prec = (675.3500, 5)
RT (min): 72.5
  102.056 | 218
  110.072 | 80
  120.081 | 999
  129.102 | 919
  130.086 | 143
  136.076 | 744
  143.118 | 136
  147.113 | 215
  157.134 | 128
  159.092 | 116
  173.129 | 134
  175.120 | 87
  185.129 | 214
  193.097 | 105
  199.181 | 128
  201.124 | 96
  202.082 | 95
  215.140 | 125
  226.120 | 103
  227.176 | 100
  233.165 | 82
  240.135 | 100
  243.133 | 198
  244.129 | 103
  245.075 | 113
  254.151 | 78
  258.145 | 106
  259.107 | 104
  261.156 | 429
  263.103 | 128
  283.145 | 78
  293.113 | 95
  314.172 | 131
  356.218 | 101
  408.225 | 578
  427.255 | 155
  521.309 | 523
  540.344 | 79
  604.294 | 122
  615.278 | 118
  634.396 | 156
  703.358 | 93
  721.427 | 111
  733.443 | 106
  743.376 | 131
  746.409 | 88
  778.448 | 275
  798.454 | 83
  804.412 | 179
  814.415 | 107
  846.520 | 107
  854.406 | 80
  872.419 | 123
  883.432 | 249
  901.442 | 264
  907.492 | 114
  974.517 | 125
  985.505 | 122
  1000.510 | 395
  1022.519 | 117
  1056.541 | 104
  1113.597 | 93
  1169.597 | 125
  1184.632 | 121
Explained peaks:
147.113 → y1
261.156 → y2
408.225 → y3
521.309 → y4
634.396 → y5
721.427 → y6
778.448 → y7
907.492 → y8
1022.519 → y9
1169.597 → y10
743.376 → b7
814.415 → b8
901.442 → b9
1000.510 → b10
1113.597 → b11
1184.632 → b12
129.102 → y1-H2O
130.086 → y1-NH3
244.129 → y2-NH3
883.432 → b9-H2O
157.134 → int IA-CO
173.129 → int SI-CO
185.129 → int IA
199.181 → int LL-CO
201.124 → int SI
202.082 → int NS
215.140 → int LE-CO
227.176 → int LL
240.135 → int ASV-H2O
243.133 → int LE
245.075 → int DE
258.145 → int ASV
259.107 → int NSG
263.103 → int FD
293.113 → int YE
314.172 → int ALE
356.218 → int LEL
427.255 → int IALE
615.278 → int PPTFGD
102.056 → E immonium
120.081 → F immonium
136.076 → Y immonium
Top hit: KPPTFGDASVIALELLNSGYEFDEGSIIFNK via the M+1 peak
Estimated confidence: 0.90
Close rivals: none
Modifications: none
Chemical formula: C155H235N35O49
Monoisotopic mass: 3370.6973 Da
Explained intensity: 81%
Protein match: ATP synthase F(1) complex subunit gamma, mitochondrial (ATP5F1C, P36542)
Organism: Homo sapiens
Observed mass: 3371.714 Da (M+1 peak)

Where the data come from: Biological source: Homo sapiens. The sample: material: ejaculated spermatozoa. The digest was prepared with trypsin. Precursors were fragmented using HCD.